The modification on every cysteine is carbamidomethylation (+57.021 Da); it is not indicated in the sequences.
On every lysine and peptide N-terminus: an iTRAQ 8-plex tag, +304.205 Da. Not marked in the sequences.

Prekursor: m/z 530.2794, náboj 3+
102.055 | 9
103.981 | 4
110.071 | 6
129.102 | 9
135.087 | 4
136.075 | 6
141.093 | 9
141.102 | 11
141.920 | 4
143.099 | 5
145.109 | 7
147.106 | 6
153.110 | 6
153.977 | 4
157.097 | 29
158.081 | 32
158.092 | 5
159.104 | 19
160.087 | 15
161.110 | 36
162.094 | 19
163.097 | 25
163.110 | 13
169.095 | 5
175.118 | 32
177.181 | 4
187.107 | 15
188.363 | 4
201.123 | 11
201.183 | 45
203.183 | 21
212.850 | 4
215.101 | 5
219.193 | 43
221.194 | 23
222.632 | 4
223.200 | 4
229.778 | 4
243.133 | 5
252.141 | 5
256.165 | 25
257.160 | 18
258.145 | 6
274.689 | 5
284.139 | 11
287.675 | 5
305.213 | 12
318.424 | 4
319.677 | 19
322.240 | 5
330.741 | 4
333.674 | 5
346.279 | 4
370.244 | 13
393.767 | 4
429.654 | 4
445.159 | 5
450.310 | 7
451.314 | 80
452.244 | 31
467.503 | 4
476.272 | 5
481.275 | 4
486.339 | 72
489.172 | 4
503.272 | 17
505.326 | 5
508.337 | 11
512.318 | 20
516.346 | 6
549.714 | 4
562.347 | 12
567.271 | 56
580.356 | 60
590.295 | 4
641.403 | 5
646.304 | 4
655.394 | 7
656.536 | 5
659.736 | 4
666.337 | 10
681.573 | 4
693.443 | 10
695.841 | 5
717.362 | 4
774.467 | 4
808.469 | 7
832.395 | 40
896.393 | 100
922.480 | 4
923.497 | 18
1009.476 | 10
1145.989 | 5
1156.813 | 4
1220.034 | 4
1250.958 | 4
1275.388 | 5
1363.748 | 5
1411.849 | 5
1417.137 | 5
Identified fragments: 896.393 b5 | 451.314 y1 | 580.356 y2 | 567.271 b2 | 832.395 b5-CH4SO | 452.244 b1 | 923.497 y5 | 503.272 y6-NH3++ | 562.347 y2-H2O | 305.213 tag ion | 1009.476 b6 | 666.337 b3 | 693.443 y3 | 102.055 imm. E | 808.469 y4 | 445.159 internal-DVDD | 717.362 b4-CH4SO
Potential peptides:
  M(+15.99)DVDDLEK: very high, 99%
Modified residues: oxidation on M1; Monoisotopic mass: 1587.8275 Da; Mass error: -7.0 ppm; Bond coverage: 7 of 7; Observed mass: 1587.816 Da

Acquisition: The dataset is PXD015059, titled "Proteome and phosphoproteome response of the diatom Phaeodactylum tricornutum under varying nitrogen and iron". The sample was sourced from Phaeodactylum tricornutum. Data were collected on LTQ Orbitrap Velos.